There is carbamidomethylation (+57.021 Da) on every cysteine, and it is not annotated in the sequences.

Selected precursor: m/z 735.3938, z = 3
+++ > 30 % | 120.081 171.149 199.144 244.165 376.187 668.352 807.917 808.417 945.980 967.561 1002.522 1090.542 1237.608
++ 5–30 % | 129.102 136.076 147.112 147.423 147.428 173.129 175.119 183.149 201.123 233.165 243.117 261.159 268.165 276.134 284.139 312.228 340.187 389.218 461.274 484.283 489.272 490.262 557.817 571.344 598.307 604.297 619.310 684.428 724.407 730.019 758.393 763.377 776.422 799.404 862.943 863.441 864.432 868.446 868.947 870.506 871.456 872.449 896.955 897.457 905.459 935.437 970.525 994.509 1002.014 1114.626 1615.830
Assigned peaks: {"147.11": "y1", "244.17": "y2", "571.34": "y5", "684.43": "y6", "870.51": "y7", "967.56": "y8", "484.28": "y8²⁺", "1114.63": "y9", "557.82": "y9²⁺", "1002.52": "y16²⁺", "201.12": "b2", "758.39": "b6", "905.46": "b7", "1090.54": "b9", "1237.61": "b10", "619.31": "b10²⁺", "129.10": "y1-H2O", "808.42": "b13-H2O²⁺", "173.13": "a2", "276.13": "int(QF)", "284.14": "int(PW)", "120.08": "imm(F)"}
Peptide candidates:
1. SIQRSWFGQFPWLVIDPK - 99%
Modified residues: none
Calculated mass: 2203.1578 Da
Explained intensity: 45%
Precursor neutral mass: 2203.160 Da

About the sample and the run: Recorded for this sample: run type: standard. The method of fragmentation was HCD. Origin: chemical peptide synthesis.